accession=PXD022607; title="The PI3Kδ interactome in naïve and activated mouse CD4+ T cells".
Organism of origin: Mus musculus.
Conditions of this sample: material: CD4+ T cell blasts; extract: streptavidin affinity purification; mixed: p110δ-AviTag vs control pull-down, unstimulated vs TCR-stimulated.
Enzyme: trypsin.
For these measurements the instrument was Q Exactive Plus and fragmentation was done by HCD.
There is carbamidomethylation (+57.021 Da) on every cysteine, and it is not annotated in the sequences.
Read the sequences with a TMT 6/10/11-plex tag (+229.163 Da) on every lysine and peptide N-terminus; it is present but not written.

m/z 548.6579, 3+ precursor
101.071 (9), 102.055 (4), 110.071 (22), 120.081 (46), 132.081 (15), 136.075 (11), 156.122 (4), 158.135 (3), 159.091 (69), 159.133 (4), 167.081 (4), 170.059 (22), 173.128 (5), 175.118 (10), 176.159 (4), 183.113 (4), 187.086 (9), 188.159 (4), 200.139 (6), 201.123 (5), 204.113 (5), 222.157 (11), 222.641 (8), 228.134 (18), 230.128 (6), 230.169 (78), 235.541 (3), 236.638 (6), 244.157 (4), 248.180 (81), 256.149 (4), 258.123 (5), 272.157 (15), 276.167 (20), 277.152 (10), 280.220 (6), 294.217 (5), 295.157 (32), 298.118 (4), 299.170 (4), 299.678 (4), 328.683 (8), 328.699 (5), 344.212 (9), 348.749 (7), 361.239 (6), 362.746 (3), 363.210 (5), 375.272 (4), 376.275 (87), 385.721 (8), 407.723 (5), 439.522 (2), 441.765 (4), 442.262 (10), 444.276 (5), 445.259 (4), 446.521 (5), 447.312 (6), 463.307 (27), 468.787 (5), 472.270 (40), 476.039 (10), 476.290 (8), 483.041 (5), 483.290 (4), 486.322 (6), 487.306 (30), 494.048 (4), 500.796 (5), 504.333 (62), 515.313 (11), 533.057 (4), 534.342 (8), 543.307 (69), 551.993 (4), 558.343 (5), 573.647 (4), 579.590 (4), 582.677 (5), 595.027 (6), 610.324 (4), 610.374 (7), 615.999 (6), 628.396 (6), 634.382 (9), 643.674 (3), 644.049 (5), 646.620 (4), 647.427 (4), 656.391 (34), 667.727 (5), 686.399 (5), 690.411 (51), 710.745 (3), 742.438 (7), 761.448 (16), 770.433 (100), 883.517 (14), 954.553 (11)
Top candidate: NQALNIAWQK
Posterior probability: 0.99
Modifications: only the fixed ones
Elemental formula: C69[13C]8H124N18[15N]2O19
Mass error: -2.6 ppm
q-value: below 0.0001
From protein: Structural maintenance of chromosomes protein 2 (Smc2, Q8CG48)
Location: 1027-1036
Protein's organism: Mus musculus
Stretches of unproven order: none
Ion assignments: 770.433 [b5], 376.275 [y1], 230.169 [intact tag], 159.091 [W immonium], 543.307 [b3], 504.333 [y2], 690.411 [y3], 472.270 [b2], 656.391 [b4], 487.306 [y2-NH3], 228.134 [internal-LN], 761.448 [y4], 883.517 [b6], 954.553 [b7], 515.313 [a3], 344.212 [b1], 101.071 [Q immonium], 742.438 [a5], 200.139 [internal-LN-CO], 628.396 [a4], 486.322 [y2-H2O], 230.128 [internal-AW-CO], 258.123 [internal-AW], 444.276 [a2], 244.157 [y2-NH3^2], 299.170 [internal-ALN]